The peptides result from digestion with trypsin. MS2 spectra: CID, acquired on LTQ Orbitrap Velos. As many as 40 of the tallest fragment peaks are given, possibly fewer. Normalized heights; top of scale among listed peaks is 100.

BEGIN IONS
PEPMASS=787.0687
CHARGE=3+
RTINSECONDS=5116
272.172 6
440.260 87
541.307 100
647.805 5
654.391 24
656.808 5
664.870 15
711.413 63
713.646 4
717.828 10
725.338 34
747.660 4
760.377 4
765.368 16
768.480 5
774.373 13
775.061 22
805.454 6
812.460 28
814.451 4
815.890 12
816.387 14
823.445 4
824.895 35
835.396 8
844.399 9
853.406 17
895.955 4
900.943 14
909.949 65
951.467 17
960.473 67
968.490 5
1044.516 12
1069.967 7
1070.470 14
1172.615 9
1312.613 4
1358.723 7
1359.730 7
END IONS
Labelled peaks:
272.172: y2
440.260: y4
541.307: y5
654.391: y6
711.413: y7
717.828: b13^2
765.368: b14-H2O^2
774.373: b14^2
812.460: y8
815.890: b15-H2O^2
816.387: b15-NH3^2
824.895: b15^2
844.399: b16-H2O^2
853.406: b16^2
900.943: b17-H2O^2
909.949: b17^2
951.467: b18-H2O^2
960.473: b18^2
968.490: b9-H2O
1044.516: b20^2
Peptide call: EMAADNKLLGEFDLTGITPAPR, probability 90%
Mods: none | Elemental formula: C103H167N27O34S | Calculated monoisotopic mass: 2358.1889 Da | Precursor error: -2.0 ppm | Bonds covered: 7 of 21 | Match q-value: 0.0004